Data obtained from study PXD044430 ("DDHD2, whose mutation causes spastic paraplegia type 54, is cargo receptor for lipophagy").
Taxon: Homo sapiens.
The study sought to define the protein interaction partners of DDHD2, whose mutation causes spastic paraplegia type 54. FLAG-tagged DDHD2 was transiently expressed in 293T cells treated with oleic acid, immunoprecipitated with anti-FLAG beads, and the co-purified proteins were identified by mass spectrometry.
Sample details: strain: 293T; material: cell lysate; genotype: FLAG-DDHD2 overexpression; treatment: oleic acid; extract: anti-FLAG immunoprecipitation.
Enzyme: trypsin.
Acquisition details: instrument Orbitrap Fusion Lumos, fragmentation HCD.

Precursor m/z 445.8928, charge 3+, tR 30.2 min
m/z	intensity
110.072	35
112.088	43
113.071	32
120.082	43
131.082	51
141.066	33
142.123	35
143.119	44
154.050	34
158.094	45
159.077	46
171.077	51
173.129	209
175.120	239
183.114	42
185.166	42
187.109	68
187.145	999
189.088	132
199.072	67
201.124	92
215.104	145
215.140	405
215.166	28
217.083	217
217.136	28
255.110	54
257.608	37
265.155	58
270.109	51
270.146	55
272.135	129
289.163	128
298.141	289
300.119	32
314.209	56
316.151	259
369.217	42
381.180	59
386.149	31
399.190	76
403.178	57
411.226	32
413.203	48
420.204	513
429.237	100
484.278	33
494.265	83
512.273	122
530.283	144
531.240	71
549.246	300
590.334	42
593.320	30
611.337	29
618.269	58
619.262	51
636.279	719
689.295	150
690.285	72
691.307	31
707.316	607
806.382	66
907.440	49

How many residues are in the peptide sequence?
Its length is 12 residues.

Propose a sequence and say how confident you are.
TIVDTVASEMNR
Posterior probability: 99%
Lower-ranked matches: nothing close

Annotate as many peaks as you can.
y(1)+ (175.120), y(2)+ (289.163), y(3)+ (420.204), y(4)+ (549.246), y(5)+ (636.279), y(6)+ (707.316), y(7)+ (806.382), y(8)+ (907.440), b(2)+ (215.140), b(3)+ (314.209), b(4)+ (429.237), b(5)+ (530.283), y(1)-NH3+ (158.094), y(2)-NH3+ (272.135), y(3)-NH3+ (403.178), y(4)-H2O+ (531.240), y(5)-H2O+ (618.269), y(6)-NH3+ (690.285), b(4)-H2O+ (411.226), b(5)-H2O+ (512.273), b(6)-H2O+ (611.337), a(2)+ (187.145), int. AS-CO (131.082), int. AS-H2O (141.066), int. AS (159.077), int. TV-CO (173.129), int. TV-H2O (183.114), int. VD-CO (187.109), int. DT-CO (189.088), int. DT-H2O (199.072), int. TV (201.124), int. VD (215.104), int. DT (217.083), int. VDT-H2O (298.141), int. VDT (316.151), Imm-R-NH3 (112.088)

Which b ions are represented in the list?
b2, b3, b4 and b5.